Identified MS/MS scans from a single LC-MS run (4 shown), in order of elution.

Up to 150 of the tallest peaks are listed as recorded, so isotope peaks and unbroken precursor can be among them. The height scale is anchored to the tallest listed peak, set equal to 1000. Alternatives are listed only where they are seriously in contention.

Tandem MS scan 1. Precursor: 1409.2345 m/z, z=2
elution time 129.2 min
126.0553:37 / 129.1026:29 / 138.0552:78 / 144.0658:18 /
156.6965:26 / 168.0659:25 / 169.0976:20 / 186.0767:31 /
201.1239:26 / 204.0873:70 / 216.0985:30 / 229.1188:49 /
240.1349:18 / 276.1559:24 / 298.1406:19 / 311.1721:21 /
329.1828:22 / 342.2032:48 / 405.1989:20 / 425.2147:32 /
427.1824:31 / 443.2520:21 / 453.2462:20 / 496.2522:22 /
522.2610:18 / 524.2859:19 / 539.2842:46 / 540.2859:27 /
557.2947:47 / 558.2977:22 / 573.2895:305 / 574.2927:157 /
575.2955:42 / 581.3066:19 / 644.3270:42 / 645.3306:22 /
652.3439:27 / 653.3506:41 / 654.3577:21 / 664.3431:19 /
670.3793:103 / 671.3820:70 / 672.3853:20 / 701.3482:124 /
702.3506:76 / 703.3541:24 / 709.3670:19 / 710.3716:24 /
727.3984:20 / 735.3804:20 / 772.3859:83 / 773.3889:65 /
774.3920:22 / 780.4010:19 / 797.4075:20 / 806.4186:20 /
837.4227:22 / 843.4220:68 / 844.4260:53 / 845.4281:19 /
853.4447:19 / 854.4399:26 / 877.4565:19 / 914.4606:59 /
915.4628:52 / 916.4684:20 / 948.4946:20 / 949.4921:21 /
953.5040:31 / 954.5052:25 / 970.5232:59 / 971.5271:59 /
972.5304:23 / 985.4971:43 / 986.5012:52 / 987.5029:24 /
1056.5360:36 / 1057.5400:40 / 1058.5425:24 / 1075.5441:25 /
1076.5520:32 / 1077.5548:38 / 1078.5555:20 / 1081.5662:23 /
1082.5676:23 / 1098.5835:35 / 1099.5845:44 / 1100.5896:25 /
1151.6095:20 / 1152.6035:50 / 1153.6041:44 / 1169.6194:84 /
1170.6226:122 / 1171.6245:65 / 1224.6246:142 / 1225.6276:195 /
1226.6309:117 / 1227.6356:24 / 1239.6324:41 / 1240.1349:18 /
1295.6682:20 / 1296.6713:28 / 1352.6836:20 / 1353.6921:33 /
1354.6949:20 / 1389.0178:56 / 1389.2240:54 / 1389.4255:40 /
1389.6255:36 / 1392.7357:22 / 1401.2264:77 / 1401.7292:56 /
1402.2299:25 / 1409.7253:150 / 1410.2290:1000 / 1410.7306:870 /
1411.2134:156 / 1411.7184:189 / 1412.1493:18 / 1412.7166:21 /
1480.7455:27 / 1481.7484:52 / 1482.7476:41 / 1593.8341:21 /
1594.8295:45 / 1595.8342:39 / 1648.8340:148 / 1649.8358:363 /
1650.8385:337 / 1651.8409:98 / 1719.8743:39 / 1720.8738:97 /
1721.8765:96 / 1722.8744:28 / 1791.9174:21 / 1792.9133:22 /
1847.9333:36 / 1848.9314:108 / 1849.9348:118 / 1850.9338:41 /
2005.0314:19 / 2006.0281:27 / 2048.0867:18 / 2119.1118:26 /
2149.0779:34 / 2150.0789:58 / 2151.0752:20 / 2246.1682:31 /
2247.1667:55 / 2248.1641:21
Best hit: DLITNIGSGVGAAPAAGGAPAAAAAAGAPAEEK
ID confidence: confident
Lower-ranked matches: none in contention
Elemental formula: C120H197N35O43 | Mass error: +8.5 ppm | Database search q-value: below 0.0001 | Protein: Large ribosomal subunit protein P1 (RpP1, Q5UAU0) | Position in protein: 58-90
Peak labels: 276.16 [y(2)], 405.20 [y(3)], 573.29 [y(5)], 644.33 [y(6)], 701.35 [y(7)], 772.39 [y(8)], 843.42 [y(9)], 914.46 [y(10)], 985.50 [y(11)], 1056.54 [y(12)], 1224.62 [y(14)], 1295.67 [y(15)], 1352.68 [y(16)], 1480.75 [y(18)], 1648.83 [y(20)], 1719.87 [y(21)], 1847.93 [y(23)], 229.12 [b(2)], 342.20 [b(3)], 443.25 [b(4)], 557.29 [b(5)], 670.38 [b(6)], 727.40 [b(7)], 970.52 [b(10)], 1098.58 [b(12)], 1169.62 [b(13)], 1593.83 [b(19)], 129.10 [y(1)-H2O], 539.28 [b(5)-H2O], 653.35 [b(6)-NH3], 710.37 [b(7)-NH3], 797.41 [b(8)-NH3], 853.44 [b(9)-H2O], 953.50 [b(10)-NH3], 1151.61 [b(13)-H2O], 1152.60 [b(13)-NH3], 201.12 [a(2)], 169.10 [internal AP], 216.10 [internal TN], 240.13 [internal AAP], 298.14 [internal PAE], 311.17 [internal AAPA], 329.18 [internal ITN], 425.21 [internal PAAGGA], 427.18 [internal PAEE], 453.25 [internal PAAAAA], 540.29 [b(5)-H2O+i], 558.30 [b(5)+i], 574.29 [y(5)+i], 575.30 [y(5)+2i], 645.33 [y(6)+i], 654.36 [b(6)-NH3+i], 671.38 [b(6)+i], 672.39 [b(6)+2i], 702.35 [y(7)+i], 703.35 [y(7)+2i], 773.39 [y(8)+i], 774.39 [y(8)+2i], 844.43 [y(9)+i], 845.43 [y(9)+2i], 915.46 [y(10)+i], 916.47 [y(10)+2i], 954.51 [b(10)-NH3+i], 971.53 [b(10)+i], 972.53 [b(10)+2i], 986.50 [y(11)+i], 987.50 [y(11)+2i], 1057.54 [y(12)+i], 1058.54 [y(12)+2i], 1099.58 [b(12)+i], 1100.59 [b(12)+2i], 1153.60 [b(13)-NH3+i], 1225.63 [y(14)+i], 1226.63 [y(14)+2i], 1227.64 [y(14)+3i], 1296.67 [y(15)+i], 1353.69 [y(16)+i], 1354.69 [y(16)+2i]

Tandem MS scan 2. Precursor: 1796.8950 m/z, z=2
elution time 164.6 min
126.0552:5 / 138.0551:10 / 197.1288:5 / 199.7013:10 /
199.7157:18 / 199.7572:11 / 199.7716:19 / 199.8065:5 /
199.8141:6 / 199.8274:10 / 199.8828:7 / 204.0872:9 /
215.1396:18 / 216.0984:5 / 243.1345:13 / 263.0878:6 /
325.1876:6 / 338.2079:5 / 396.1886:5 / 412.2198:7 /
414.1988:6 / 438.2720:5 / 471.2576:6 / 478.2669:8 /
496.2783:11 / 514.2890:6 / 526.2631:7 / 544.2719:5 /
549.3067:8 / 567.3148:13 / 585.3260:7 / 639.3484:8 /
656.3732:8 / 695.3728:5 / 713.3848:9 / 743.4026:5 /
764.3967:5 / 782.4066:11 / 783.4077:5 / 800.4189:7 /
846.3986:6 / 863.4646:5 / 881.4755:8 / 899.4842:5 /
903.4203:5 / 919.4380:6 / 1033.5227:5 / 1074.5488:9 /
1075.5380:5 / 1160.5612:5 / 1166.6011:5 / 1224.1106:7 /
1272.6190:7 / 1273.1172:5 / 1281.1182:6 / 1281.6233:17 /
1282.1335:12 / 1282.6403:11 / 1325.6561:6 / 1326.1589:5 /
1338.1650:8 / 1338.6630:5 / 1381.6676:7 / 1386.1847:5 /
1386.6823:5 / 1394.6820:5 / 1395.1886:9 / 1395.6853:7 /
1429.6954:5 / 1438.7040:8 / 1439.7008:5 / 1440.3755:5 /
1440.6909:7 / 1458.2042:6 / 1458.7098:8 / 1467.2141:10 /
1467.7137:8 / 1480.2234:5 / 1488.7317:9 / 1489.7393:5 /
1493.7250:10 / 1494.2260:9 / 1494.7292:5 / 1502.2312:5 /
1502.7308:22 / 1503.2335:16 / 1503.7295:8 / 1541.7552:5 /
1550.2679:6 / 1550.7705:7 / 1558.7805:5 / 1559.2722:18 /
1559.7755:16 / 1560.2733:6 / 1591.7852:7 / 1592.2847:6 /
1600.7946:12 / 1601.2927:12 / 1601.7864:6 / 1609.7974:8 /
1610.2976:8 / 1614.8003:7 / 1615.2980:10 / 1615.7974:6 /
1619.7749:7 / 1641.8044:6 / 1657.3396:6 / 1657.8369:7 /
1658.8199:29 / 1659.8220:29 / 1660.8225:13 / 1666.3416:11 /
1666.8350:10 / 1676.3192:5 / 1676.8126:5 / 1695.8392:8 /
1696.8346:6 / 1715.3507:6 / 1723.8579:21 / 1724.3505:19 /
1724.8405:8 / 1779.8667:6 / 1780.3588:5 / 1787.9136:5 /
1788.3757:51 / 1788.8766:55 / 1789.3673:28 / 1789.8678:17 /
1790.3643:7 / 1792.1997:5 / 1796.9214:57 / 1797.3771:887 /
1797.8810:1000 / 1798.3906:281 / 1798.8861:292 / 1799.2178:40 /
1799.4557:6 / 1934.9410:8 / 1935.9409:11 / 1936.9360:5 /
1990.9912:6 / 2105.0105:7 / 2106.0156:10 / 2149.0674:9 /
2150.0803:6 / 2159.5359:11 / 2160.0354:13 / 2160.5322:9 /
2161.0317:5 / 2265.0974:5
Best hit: EILGTAQSVGC[+57.0215]TVEGRPPHDLIDDINSGALTIDE
ID confidence: probable
Lower-ranked matches: none in contention
Elemental formula: C151H246N42O57S | Mass error: +10.9 ppm | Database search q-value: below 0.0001 | Protein: Large ribosomal subunit protein uL11 (RpL12, Q5UAS7) | Position in protein: 131-164
Peak labels: 263.09 [y(2)], 919.44 [y(9)], 1934.94 [y(18)], 1440.69 [y(27)²⁺], 243.13 [b(2)], 514.29 [b(5)], 585.33 [b(6)], 713.38 [b(7)], 800.42 [b(8)], 899.48 [b(9)], 1502.73 [b(15)], 1658.82 [b(16)], 2105.01 [b(20)], 1281.12 [b(24)²⁺], 1394.68 [b(26)²⁺], 1502.23 [b(29)²⁺], 1558.78 [b(30)²⁺], 1723.86 [y(33)-NH3²⁺], 338.21 [b(3)-H2O], 496.28 [b(5)-H2O], 567.31 [b(6)-H2O], 695.37 [b(7)-H2O], 782.41 [b(8)-H2O], 881.48 [b(9)-H2O], 1641.80 [b(16)-NH3], 1272.62 [b(24)-NH3²⁺], 1386.18 [b(26)-NH3²⁺], 1429.70 [b(27)-NH3²⁺], 1458.20 [b(28)-NH3²⁺], 1493.73 [b(29)-NH3²⁺], 1550.27 [b(30)-NH3²⁺], 1600.79 [b(31)-NH3²⁺], 1657.34 [b(32)-NH3²⁺], 215.14 [a(2)], 1788.38 [precursor-NH3²⁺], 216.10 [internal QS], 783.41 [b(8)-H2O+i], 1273.12 [b(24)-NH3²⁺+i], 1281.62 [b(24)²⁺+i], 1282.13 [b(24)²⁺+2i], 1282.64 [b(24)²⁺+3i], 1386.68 [b(26)-NH3²⁺+i], 1395.19 [b(26)²⁺+i], 1395.69 [b(26)²⁺+2i], 1458.71 [b(28)-NH3²⁺+i], 1494.23 [b(29)-NH3²⁺+i], 1494.73 [b(29)-NH3²⁺+2i], 1503.73 [b(15)+i], 1550.77 [b(30)-NH3²⁺+i], 1601.29 [b(31)-NH3²⁺+i], 1601.79 [b(31)-NH3²⁺+2i], 1657.84 [b(32)-NH3²⁺+i], 1659.82 [b(16)+i], 1660.82 [b(16)+2i], 1724.35 [y(33)-NH3²⁺+i], 1724.84 [y(33)-NH3²⁺+2i], 1788.88 [precursor-NH3²⁺+i], 1789.37 [precursor-NH3²⁺+2i], 1789.87 [precursor-NH3²⁺+3i], 1935.94 [y(18)+i], 1936.94 [y(18)+2i], 2106.02 [b(20)+i]

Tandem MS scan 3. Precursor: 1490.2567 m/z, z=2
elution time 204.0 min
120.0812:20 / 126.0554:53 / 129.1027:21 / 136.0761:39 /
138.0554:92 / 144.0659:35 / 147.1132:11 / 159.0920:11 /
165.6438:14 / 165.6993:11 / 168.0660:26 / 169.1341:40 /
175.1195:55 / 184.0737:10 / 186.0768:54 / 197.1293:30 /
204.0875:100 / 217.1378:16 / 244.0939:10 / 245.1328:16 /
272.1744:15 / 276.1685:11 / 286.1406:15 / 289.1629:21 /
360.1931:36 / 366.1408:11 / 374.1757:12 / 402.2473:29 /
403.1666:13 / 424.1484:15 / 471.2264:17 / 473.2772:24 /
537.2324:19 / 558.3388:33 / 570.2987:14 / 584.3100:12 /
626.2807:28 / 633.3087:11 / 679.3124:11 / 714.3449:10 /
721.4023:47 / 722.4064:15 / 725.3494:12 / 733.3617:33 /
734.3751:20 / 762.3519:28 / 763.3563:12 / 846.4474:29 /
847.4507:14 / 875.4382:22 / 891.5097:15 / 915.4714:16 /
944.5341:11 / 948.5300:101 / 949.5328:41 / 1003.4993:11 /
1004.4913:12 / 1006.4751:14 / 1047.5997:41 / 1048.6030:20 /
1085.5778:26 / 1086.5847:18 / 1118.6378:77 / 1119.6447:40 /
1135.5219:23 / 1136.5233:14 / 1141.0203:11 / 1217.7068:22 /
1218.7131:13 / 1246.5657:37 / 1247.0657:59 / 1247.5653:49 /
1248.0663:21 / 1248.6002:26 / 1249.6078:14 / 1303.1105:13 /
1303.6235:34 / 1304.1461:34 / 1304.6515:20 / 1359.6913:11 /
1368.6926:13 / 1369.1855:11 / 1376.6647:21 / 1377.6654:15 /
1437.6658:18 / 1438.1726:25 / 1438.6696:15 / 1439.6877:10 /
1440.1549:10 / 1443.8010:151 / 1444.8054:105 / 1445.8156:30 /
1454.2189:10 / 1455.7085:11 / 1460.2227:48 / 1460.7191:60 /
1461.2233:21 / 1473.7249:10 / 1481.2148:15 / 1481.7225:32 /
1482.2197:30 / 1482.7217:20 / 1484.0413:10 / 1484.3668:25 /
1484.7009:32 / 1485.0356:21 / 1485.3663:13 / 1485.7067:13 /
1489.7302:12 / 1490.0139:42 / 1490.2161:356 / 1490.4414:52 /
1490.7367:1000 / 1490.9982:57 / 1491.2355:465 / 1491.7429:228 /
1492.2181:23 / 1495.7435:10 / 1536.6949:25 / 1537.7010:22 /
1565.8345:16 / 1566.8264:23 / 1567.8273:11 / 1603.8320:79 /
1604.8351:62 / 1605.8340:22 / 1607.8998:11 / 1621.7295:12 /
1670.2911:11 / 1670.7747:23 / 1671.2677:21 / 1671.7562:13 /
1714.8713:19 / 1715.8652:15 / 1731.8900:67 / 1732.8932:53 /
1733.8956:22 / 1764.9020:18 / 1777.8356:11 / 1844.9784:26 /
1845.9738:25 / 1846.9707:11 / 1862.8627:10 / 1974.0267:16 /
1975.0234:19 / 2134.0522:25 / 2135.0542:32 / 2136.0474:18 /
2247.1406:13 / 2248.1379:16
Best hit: LMEPVYLC[+57.0215]EIQC[+57.0215]PEVAVGGIYGVLNR
ID confidence: confident
Lower-ranked matches: none in contention
Elemental formula: C132H211N33O39S3 | Mass error: +9.5 ppm | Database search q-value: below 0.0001
Peak labels: 175.12 [y(1)], 289.16 [y(2)], 402.25 [y(3)], 558.34 [y(5)], 721.40 [y(6)], 891.51 [y(8)], 948.53 [y(9)], 1047.60 [y(10)], 1118.64 [y(11)], 1217.71 [y(12)], 1443.80 [y(14)], 1603.83 [y(15)], 1731.89 [y(16)], 1844.98 [y(17)], 1974.03 [y(18)], 2134.05 [y(19)], 2247.14 [y(20)], 245.13 [b(2)], 374.18 [b(3)], 471.23 [b(4)], 570.30 [b(5)], 733.36 [b(6)], 846.45 [b(7)], 1006.48 [b(8)], 1135.52 [b(9)], 1248.60 [b(10)], 1376.66 [b(11)], 1536.69 [b(12)], 1714.87 [y(16)-NH3], 217.14 [a(2)], 1481.72 [precursor-NH3²⁺], 169.13 [internal PV-CO], 197.13 [internal PV], 360.19 [internal PVY], 403.17 [internal LC[+57.0215]E], 473.28 [internal PVYL], 633.31 [internal PVYLC[+57.0215]], 762.35 [internal PVYLC[+57.0215]E], 136.08 [Y immonium], 722.41 [y(6)+i], 763.36 [internal PVYLC[+57.0215]E+i], 847.45 [b(7)+i], 949.53 [y(9)+i], 1048.60 [y(10)+i], 1119.64 [y(11)+i], 1136.52 [b(9)+i], 1218.71 [y(12)+i], 1249.61 [b(10)+i], 1377.67 [b(11)+i], 1444.81 [y(14)+i], 1445.82 [y(14)+2i], 1482.22 [precursor-NH3²⁺+i], 1482.72 [precursor-NH3²⁺+2i], 1537.70 [b(12)+i], 1604.84 [y(15)+i], 1605.83 [y(15)+2i], 1715.87 [y(16)-NH3+i], 1732.89 [y(16)+i], 1733.90 [y(16)+2i], 1845.97 [y(17)+i], 1846.97 [y(17)+2i], 1975.02 [y(18)+i], 2135.05 [y(19)+i], 2136.05 [y(19)+2i], 2248.14 [y(20)+i]

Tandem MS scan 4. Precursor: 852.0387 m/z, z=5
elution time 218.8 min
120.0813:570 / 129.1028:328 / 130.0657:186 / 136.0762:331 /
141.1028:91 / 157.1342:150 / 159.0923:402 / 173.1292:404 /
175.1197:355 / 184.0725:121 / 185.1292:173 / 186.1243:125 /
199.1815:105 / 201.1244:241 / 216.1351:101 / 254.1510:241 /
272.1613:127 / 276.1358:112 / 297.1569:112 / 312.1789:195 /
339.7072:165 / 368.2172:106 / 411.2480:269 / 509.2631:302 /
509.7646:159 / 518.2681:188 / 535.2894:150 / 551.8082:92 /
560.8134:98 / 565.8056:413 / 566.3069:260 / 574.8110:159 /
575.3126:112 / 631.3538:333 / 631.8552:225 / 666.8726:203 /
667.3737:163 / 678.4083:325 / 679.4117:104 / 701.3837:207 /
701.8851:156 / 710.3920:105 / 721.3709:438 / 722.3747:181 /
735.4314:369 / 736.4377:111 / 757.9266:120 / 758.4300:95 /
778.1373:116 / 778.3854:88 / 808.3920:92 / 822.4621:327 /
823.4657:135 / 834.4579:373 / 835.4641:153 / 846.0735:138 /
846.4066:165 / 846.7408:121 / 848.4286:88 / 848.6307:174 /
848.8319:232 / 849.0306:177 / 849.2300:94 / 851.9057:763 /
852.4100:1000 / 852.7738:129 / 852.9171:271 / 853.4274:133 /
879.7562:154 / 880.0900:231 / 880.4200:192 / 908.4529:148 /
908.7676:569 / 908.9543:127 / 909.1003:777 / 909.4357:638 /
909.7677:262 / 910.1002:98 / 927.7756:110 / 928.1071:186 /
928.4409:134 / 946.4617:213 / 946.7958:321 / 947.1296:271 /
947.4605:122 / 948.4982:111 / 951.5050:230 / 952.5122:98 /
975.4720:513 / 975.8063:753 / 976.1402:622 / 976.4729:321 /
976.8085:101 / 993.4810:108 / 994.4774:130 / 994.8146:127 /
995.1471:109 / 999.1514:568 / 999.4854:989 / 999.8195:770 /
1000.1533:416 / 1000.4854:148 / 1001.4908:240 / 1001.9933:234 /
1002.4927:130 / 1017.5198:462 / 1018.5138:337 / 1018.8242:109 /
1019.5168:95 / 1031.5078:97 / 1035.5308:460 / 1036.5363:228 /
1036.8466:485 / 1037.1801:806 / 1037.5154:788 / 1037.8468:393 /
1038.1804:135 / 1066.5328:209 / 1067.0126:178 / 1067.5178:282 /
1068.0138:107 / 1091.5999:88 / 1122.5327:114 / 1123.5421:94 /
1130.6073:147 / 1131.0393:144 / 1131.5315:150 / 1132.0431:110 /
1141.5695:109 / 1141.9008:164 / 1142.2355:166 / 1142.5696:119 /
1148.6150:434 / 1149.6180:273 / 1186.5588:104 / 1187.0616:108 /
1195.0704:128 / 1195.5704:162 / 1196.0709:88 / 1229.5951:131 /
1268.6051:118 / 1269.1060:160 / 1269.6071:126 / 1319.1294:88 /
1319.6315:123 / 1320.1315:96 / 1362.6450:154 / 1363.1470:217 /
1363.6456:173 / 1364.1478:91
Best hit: KYSVWIGGSILASLSTFQQMWISRQEYDESGPSIVHR
ID confidence: probable
Lower-ranked matches: none in contention
Elemental formula: C192H291N51O57S | Mass error: +9.6 ppm | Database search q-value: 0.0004 | Protein: Actin-4 (S5MNQ2) | Position in protein: 337-373
Peak labels: 175.12 [y(1)], 312.18 [y(2)], 411.25 [y(3)], 927.78 [y(23)³⁺], 994.48 [y(25)³⁺], 1141.57 [y(30)³⁺], 834.46 [b(7)], 1091.60 [b(10)], 848.43 [precursor-H2O⁵⁺], 848.63 [precursor-NH3⁵⁺], 254.15 [internal LAS-H2O], 272.16 [internal LAS], 120.08 [F immonium], 136.08 [Y immonium], 159.09 [W immonium], 835.46 [b(7)+i], 848.83 [precursor-NH3⁵⁺+i], 849.03 [precursor-NH3⁵⁺+2i], 849.23 [precursor-NH3⁵⁺+3i], 928.11 [y(23)³⁺+i], 928.44 [y(23)³⁺+2i], 994.81 [y(25)³⁺+i], 995.15 [y(25)³⁺+2i], 1141.90 [y(30)³⁺+i], 1142.24 [y(30)³⁺+2i], 1142.57 [y(30)³⁺+3i]

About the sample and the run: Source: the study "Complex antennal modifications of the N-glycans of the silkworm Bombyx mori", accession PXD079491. Species of origin: Bombyx mori. Experimental condition: extract: HILIC glycopeptide enrichment, trypsin in-solution digest. Proteins were subjected to digestion with trypsin. Acquisition details: instrument Q Exactive HF, fragmentation HCD.